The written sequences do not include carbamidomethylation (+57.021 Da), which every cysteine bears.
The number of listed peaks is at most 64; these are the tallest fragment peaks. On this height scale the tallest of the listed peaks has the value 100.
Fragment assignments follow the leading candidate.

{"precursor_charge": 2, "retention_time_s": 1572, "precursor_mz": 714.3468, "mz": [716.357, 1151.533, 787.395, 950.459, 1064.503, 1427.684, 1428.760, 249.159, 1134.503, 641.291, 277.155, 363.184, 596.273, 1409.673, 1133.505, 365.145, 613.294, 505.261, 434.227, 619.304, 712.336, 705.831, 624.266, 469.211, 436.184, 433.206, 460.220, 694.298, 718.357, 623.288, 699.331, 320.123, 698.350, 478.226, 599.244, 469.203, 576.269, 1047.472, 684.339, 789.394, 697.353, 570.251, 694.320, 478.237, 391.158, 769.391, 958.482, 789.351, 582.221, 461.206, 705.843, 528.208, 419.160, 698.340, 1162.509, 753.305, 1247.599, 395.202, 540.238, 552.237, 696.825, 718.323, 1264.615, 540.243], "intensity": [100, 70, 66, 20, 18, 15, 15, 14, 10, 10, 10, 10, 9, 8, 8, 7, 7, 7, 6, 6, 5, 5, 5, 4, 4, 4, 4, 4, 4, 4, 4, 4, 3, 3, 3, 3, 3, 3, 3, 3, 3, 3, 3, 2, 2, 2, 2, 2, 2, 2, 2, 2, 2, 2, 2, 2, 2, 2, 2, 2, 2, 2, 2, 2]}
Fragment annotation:
716.357	y7
1151.533	y11
787.395	y8
950.459	y9
1064.503	y10
1427.684	p
249.159	a2
1134.503	y11-NH3
641.291	b5
277.155	b2
363.184	y3
365.145	int. SNY
613.294	a5
505.261	y5
434.227	y4
619.304	y6
712.336	b6
705.831	p-NH3++
624.266	b5-NH3
436.184	int. SNYA
460.220	b4-H2O
623.288	b5-H2O
699.331	y7-NH3
698.350	y7-H2O
478.226	b4
469.203	int. PNAAN[Deamidated]
576.269	y11++
684.339	a6
570.251	int. PNAAN[Deamidated]T
694.320	b6-H2O
769.391	y8-H2O
461.206	b4-NH3
1162.509	b11-H2O
1247.599	y12-NH3
1264.615	y12
What it could be:
1. YISNYAPNAAN[Deamidated]TK, probability 95%
Mods: deamidation on N11
Formula: C63H94N16O22
Calculated monoisotopic mass: 1426.6729 Da
Share of listed intensity explained: 81%
Bonds covered: 10 of 12
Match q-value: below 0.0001
Measured neutral mass: 1426.679 Da
Residues whose order the peaks leave open: N11-K13

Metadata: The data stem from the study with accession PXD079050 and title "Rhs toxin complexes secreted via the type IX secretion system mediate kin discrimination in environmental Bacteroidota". Sample source (organism): Chryseobacterium nematophagum. The peptides result from digestion with trypsin. Data were collected on timsTOF HT.